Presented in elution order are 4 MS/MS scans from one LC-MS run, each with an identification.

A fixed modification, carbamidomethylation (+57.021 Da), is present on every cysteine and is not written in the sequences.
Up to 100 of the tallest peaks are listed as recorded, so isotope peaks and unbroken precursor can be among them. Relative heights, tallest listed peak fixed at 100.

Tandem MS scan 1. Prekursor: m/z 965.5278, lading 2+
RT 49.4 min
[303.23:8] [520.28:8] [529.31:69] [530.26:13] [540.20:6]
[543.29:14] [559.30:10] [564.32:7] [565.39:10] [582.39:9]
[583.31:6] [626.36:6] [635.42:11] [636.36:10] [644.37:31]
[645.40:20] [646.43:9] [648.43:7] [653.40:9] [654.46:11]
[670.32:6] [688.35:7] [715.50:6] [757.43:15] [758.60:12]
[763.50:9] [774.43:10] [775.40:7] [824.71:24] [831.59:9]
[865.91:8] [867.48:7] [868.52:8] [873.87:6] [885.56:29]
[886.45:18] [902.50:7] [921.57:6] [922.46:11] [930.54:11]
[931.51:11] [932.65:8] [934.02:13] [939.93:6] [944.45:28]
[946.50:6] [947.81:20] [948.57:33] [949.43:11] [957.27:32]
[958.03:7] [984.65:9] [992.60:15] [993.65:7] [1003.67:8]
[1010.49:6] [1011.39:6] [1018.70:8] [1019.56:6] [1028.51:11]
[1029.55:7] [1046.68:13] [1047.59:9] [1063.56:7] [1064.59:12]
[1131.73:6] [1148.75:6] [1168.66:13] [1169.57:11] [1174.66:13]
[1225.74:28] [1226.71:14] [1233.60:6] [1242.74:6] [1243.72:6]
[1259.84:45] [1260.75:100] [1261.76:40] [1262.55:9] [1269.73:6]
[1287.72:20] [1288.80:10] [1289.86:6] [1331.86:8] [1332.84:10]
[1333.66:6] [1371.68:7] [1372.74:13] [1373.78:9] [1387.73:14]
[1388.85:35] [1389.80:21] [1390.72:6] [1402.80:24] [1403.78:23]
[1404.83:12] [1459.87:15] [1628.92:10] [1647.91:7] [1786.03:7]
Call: VLASTAGAPVAAFENLDRK [90%]
Modifications: none | Chemical formula: C85H140N24O27 | Organism: Cutibacterium granulosum | Precursor neutral mass: 1929.041 Da | Order taken from the database: V1-A6, G7-A8, P9-V10, E14-D17, R18-K19
Peak identities: y2 303.23; b6 543.29; b7-H2O 582.39; b8-H2O 653.40; y6-NH3 757.43; y6 774.43; b10 867.48; y7 921.57; y8 992.60; y8 13C 993.65; y9 1063.56; y11-NH3 1242.74; y11 1259.84; a15 1371.68; y13 1387.73; y16-H2O 1628.92

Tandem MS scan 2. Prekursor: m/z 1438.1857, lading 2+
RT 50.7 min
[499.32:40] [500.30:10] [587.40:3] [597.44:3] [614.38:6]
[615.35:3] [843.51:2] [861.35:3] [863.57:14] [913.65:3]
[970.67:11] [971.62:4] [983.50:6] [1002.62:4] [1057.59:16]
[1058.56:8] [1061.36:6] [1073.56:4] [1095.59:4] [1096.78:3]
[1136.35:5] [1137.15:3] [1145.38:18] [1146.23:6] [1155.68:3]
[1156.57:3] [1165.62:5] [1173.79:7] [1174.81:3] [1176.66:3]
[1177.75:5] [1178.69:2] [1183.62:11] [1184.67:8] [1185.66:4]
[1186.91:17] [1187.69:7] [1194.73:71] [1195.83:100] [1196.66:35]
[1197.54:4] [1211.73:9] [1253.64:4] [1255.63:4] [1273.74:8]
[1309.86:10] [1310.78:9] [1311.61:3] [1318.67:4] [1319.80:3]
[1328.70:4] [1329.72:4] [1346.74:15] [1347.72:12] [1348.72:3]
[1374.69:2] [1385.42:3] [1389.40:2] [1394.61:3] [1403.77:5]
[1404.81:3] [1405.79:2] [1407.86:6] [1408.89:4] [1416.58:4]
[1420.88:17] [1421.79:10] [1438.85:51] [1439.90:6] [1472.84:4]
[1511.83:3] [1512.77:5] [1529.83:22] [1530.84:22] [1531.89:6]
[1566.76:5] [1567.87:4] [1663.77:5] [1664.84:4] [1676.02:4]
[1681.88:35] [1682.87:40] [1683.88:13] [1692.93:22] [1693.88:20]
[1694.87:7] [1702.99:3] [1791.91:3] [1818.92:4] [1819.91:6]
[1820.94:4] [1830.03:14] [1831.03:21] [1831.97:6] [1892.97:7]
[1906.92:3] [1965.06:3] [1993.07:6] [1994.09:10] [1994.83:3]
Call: VTGLDTPAGAYHYGYDHSGSLVDAVGPR [99%]
Modifications: none | Chemical formula: C127H187N35O42 | Organism: Cutibacterium granulosum | Precursor neutral mass: 2874.357 Da | Order taken from the database: V1-D5, P7-A10, S20-V22, A24-R28
Peak identities: y5 499.32; y5 13C 500.30; b6 587.40; y6-NH3 597.44; y6 614.38; y6 13C 615.35; y9 913.65; y10 970.67; y10 13C 971.62; y11 1057.59; y11 13C 1058.56; y22^2+ 1145.38; a12 1155.68; b12-H2O 1165.62; y12-H2O 1176.66; y12-NH3 1177.75; y12-NH3 13C 1178.69; b12 1183.62; b12 13C 1184.67; y23-H2O^2+ 1186.91; y12 1194.73; y23^2+ 1195.83; y13 or y25^2+ 1309.86; a13 1318.67; b13-H2O 1328.70; b13 1346.74; b13 13C 1347.72; b14 1403.77; b14 13C 1404.81; y14 1472.84; y15-H2O 1511.83; y15-NH3 1512.77; y15 1529.83; y15 13C 1530.84; b15 1566.76; b15 13C 1567.87; b16-H2O 1663.77; b16-H2O 13C 1664.84; b16 1681.88; b16 13C 1682.87; y16 1692.93; y16 13C 1693.88; b17 1818.92; b17 13C 1819.91; y17 1830.03; y18 1993.07

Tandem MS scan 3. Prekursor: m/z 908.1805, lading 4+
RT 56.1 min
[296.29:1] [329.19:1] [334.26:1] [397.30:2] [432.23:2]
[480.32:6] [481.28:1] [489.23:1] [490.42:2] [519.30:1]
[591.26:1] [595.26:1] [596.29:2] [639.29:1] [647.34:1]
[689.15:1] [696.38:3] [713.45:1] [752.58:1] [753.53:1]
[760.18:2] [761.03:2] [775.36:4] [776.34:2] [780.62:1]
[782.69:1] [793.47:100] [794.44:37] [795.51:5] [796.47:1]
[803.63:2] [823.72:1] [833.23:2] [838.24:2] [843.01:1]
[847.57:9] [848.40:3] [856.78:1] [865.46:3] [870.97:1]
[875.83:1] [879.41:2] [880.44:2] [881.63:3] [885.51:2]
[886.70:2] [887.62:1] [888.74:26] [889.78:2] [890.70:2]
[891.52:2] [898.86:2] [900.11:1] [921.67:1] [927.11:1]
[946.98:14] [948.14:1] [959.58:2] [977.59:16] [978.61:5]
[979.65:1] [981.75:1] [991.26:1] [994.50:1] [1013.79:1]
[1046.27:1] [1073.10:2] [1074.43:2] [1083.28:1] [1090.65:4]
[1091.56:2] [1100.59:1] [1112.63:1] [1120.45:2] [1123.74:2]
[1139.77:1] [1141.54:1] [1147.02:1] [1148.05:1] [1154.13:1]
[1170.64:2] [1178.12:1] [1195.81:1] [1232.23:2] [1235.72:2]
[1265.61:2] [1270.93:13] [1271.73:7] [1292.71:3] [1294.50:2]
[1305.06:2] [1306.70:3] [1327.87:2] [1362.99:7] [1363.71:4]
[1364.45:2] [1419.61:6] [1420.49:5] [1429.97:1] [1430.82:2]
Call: TCVEAMGATQGHTQSLHTNSLDEAIALPTDFSAR [98%]
Modifications: only the fixed ones | Chemical formula: C151H241N45O55S2 | Organism: Cutibacterium granulosum | Precursor neutral mass: 3628.693 Da | Order taken from the database: T1-N19, L21-D22, E23-A24, A26-L27, T29-D30, F31-R34
Peak identities: y7^2+ 397.30; y4 480.32; y4 13C 481.28; y6 696.38; y14^2+ 760.18; y7 793.47; y7 13C 794.44; y15^2+ 803.63; b24^3+ 847.57; b18-H2O^2+ 946.98; y9 977.59; y9 13C 978.61; y10 1090.65; y10 13C 1091.56; b22^2+ 1170.64; b24^2+ 1270.93

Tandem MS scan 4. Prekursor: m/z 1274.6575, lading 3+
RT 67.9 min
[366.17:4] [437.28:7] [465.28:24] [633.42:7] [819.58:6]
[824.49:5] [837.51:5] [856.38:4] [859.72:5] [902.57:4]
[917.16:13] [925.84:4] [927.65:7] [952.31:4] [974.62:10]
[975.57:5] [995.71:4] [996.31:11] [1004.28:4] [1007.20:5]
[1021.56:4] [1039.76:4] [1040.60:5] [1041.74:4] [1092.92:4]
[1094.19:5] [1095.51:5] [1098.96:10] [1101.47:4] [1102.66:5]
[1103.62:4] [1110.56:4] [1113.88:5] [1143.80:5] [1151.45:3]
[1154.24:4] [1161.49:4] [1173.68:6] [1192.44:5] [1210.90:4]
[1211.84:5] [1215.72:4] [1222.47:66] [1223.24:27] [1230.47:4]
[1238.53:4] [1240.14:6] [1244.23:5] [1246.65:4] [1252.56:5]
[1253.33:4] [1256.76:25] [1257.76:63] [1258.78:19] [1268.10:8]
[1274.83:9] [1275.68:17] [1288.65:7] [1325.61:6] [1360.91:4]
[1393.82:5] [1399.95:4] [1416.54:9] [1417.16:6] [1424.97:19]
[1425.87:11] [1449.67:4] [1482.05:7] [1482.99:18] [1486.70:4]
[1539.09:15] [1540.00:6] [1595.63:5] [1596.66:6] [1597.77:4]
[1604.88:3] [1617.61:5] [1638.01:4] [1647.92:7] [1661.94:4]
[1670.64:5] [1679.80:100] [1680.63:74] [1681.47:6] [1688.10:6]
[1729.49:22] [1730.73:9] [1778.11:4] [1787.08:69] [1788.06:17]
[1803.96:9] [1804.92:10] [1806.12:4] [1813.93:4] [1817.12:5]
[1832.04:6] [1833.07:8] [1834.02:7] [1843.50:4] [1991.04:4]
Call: HIDVPALLDQADLTATSVEPWRPQQLPGGLQHYR [90%]
Modifications: none | Chemical formula: C171H265N49O51 | Organism: Cutibacterium granulosum | Precursor neutral mass: 3820.951 Da | Order taken from the database: H1-D3, P5-A6, L8-D9, L13-E19, P20-R22, P23-Q25, P27-R34
Peak identities: b3 366.17; b4 465.28; b6 633.42; y15^2+ 917.16; y8 927.65; b9 974.62; b9 13C 975.57; b19^2+ 995.71; y9 1040.60; y9 13C 1041.74; b10 1102.66; b11 1173.68; b12 1288.65; y24^2+ 1360.91; y12 1393.82; y25-NH3^2+ 1416.54; y25^2+ 1424.97; y27^2+ 1539.09; y30^2+ 1679.80; y15 1833.07; y15 13C 1834.02

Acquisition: The sample was sourced from Cutibacterium granulosum DSM 20700. Digestion was done with trypsin. MS/MS on Orbitrap Fusion Lumos, fragmentation by CID. The fragment scans are low resolution (about ±0.5 m/z).